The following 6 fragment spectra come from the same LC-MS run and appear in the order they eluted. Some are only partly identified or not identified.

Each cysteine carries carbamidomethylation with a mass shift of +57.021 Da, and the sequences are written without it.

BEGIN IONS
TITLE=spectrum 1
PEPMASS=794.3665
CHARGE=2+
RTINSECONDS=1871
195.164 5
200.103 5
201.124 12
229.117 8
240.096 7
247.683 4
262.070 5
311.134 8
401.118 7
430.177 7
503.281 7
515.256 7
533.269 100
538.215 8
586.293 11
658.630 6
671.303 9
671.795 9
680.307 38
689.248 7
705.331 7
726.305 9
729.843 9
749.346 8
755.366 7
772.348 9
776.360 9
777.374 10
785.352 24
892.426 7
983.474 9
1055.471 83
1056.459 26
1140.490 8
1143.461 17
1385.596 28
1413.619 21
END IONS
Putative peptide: no reliable match

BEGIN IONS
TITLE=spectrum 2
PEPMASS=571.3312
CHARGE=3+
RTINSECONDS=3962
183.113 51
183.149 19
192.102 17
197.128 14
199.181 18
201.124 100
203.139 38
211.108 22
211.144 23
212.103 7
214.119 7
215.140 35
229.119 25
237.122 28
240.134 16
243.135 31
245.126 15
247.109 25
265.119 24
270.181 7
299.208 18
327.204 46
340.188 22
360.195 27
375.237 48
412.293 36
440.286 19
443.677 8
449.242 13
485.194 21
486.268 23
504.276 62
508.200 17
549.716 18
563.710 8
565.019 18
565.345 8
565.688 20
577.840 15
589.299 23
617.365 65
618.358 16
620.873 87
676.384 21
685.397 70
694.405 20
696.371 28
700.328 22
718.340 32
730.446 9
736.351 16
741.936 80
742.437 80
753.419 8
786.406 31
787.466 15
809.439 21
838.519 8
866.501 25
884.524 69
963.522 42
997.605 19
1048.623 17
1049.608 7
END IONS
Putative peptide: EVLESRLPGILELSR at M+1
Confidence: 0.99
Alternative assignments: -
Monoisotopic mass: 1709.9676 Da
Cleavages seen: 10 of 14
Order not fixed by the main ion series: E1-V2, S5-R6, L13-R15
Fragment assignments: a2 at 201.124 | y11++ at 620.873 | y13++ iso1 at 742.437 | y13++ at 741.936 | y12++ at 685.397 | y8 at 884.524 | y5 at 617.365 | y4 at 504.276 | y3 at 375.237 | b9-H2O at 963.522 | internal-LE-CO at 215.140 | internal-LE at 243.135 | b6-H2O at 696.371 | b2 at 229.119 | y8-H2O at 866.501 | y4-H2O at 486.268 | internal-LP at 211.144 | b2-H2O at 211.108 | y12-H2O++ at 676.384 | internal-LP-CO at 183.149 | y9 at 997.605 | y7 at 787.466 | y2-NH3 at 245.126 | y6 at 730.446

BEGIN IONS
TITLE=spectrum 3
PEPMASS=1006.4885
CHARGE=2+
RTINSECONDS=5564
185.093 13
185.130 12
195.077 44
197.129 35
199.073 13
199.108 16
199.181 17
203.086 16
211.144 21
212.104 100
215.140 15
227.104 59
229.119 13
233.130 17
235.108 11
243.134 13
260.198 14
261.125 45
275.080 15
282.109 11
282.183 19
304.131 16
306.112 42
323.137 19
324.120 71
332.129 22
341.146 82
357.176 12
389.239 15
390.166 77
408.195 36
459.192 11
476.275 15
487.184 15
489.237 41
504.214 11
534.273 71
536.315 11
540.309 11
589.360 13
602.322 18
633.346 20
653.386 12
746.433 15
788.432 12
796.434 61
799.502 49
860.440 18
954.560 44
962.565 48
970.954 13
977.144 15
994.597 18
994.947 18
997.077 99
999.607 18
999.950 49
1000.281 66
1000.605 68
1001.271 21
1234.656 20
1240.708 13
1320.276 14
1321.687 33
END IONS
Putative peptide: NPEYWSPEYVLVCNLK at M+1
Confidence: 0.99
Alternative assignments: -
Monoisotopic mass: 2009.9557 Da
Cleavages seen: 9 of 15
Order not fixed by the main ion series: N1-P2, P7-V10, C13-N14, L15-K16
Fragment assignments: b2 at 212.104 | b3 at 341.146 | internal-PEY at 390.166 | y4 at 534.273 | b3-NH3 at 324.120 | b2-NH3 at 195.077 | internal-PEYV at 489.237 | y11 at 1321.687 | y10 at 1234.656 | y5 at 633.346 | b3-H2O at 323.137 | internal-PEYVL at 602.322 | b4-NH3 at 487.184 | y6 at 746.433 | y2 at 260.198 | b4 at 504.214

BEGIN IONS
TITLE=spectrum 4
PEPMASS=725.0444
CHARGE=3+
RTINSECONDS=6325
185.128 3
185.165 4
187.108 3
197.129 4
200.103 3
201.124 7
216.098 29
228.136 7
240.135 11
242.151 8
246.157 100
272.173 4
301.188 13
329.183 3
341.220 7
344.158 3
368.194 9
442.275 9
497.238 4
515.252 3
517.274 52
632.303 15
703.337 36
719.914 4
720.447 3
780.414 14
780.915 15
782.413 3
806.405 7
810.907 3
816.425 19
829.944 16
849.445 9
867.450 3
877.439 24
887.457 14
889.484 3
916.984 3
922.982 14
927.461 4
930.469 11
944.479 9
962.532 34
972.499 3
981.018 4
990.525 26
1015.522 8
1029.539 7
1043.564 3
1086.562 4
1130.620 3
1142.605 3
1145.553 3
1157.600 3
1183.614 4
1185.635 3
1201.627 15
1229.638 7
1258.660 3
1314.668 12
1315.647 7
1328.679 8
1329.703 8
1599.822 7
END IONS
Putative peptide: unassigned

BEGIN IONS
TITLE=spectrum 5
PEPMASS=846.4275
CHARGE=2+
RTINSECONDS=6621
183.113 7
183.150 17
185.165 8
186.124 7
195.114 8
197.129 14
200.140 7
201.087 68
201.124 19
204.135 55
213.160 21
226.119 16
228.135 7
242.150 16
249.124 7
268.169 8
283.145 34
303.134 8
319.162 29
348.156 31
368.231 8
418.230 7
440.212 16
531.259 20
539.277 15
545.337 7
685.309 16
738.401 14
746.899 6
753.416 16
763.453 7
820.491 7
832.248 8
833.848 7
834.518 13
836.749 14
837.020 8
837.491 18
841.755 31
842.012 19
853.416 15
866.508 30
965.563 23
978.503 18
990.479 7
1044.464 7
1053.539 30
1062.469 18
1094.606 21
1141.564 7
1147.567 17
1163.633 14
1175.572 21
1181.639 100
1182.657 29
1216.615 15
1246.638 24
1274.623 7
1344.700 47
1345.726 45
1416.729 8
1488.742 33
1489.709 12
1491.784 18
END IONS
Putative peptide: unassigned

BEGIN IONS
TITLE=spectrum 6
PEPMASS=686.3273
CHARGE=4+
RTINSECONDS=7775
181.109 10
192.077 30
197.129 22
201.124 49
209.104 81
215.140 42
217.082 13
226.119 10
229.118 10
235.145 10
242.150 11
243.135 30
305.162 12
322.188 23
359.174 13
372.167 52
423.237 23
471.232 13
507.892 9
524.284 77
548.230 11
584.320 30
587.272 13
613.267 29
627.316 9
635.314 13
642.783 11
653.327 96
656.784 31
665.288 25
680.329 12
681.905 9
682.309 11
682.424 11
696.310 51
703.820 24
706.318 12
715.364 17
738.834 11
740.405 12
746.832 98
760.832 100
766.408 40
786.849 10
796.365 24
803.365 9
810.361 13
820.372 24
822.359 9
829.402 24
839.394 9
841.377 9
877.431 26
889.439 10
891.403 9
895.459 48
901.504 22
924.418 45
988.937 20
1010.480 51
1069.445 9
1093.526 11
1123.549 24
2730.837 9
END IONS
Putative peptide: AHYVLMNVEAPQEVIDELETTFR, carrying a potassium ion in place of a proton (+37.956 Da) at an undetermined site
Confidence: 0.90
Alternative assignments: -
Fragment assignments: b13++ at 760.832 | y5 at 653.327 | b2 at 209.104 | y4 at 524.284 | b3 at 372.167 | b12++ at 696.310 | y8 at 1010.480 | internal-EV-CO at 201.124 | y7 at 895.459 | b16++ at 924.418 | internal-EL-CO at 215.140 | y6 at 766.408 | b5 at 584.320 | internal-EL at 243.135 | y7-H2O at 877.431 | b7 at 829.402 | y9 at 1123.549 | y2 at 322.188 | y3 at 423.237 | b17++ at 988.937 | b6 at 715.364 | b4 at 471.232 | y5-H2O at 635.314 | internal-LMN at 359.174 | b14++ at 810.361 | y2-NH3 at 305.162 | b9++ at 548.230 | internal-EV at 229.118 | a2 at 181.109 | internal-PQ at 226.119

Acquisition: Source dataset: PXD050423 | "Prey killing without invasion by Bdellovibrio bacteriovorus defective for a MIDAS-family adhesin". Conditions of this sample: organism: Escherichia coli prey with Bdellovibrio bacteriovorus predator; strain: B. bacteriovorus HD100 Δbd0875 on E. coli S17-1; material: empty bdelloplasts enriched by Percoll gradient; genotype: predator deletion of bd0875 (MIDAS adhesin). The digestion used trypsin. Mass spectrometer Q Exactive, fragmentation HCD.